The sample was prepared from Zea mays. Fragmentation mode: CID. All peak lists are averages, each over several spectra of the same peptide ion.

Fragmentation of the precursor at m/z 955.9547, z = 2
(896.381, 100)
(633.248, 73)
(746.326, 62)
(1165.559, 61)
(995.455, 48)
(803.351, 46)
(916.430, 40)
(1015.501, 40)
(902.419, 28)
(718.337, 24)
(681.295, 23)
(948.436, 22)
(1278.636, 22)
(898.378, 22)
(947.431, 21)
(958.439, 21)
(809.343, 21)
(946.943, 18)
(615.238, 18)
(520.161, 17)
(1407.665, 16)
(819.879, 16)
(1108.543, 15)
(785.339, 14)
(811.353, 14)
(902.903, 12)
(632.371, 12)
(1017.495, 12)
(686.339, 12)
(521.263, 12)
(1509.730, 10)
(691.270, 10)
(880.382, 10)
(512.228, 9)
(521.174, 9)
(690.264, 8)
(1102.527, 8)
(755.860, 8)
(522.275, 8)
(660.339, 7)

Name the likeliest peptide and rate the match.
- IC(cam)ETELGLVSQC(cam)C(cam)LTK: 99%

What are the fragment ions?
int C(cam)ETE: 520.161
y4: 521.263
y4 M+1: 522.275
b5-H2O: 615.238
b5: 633.248
y5: 681.295
a6: 718.337
b6: 746.326
b7-H2O: 785.339
b7: 803.351
y6: 809.343
y7: 896.381
b8: 916.430
precursor-H2O^2+: 946.943
precursor-NH3^2+: 947.431
y8: 995.455
b9: 1015.501
b10: 1102.527
y9: 1108.543
y10: 1165.559
y11: 1278.636
y12: 1407.665

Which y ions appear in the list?
y4, y5, y6, y7, y8, y9, y10, y11 and y12.